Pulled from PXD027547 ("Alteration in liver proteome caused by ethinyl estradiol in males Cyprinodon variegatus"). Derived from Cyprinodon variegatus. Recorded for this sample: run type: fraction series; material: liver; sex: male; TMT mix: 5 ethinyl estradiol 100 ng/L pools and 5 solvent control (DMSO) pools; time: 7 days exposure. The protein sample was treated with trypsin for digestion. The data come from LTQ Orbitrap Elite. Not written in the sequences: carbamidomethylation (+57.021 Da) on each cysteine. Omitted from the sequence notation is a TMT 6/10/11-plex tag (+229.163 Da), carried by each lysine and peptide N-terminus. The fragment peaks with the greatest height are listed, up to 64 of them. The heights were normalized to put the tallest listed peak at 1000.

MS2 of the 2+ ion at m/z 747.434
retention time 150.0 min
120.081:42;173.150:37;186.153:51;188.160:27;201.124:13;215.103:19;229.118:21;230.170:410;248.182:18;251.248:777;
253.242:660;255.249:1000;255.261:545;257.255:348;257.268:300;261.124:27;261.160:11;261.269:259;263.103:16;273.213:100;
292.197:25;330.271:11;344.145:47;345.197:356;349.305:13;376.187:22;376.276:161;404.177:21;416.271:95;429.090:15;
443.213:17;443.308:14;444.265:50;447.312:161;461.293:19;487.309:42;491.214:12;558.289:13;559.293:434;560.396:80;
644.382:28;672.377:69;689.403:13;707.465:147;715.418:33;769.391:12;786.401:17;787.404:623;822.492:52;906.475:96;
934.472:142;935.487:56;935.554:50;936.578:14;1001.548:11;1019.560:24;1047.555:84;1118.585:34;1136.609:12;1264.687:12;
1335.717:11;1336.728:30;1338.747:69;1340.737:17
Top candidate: DVDLDFLAK, probability 99%
Monoisotopic mass: 1492.8543 Da; Share of listed intensity explained: 40%; Bonds covered: 8 of 8; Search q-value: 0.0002; Taxon: Cyprinodon variegatus; Observed mass: 1492.853 Da
Assigned peaks:
b5 787.404
b3 559.293
whole tag 230.170
b1 345.197
y2 447.312
y1 376.276
y4 707.465
b6 934.472
a6 906.475
a2 416.271
b7 1047.555
y3 560.396
b4 672.377
y5 822.492
b2 444.265
internal DLD 344.145
Imm-F 120.081
b8 1118.585
a4 644.382
a7 1019.560
internal LDF 376.187
internal VDLD 443.213
b5-H2O 769.391
internal DLDF 491.214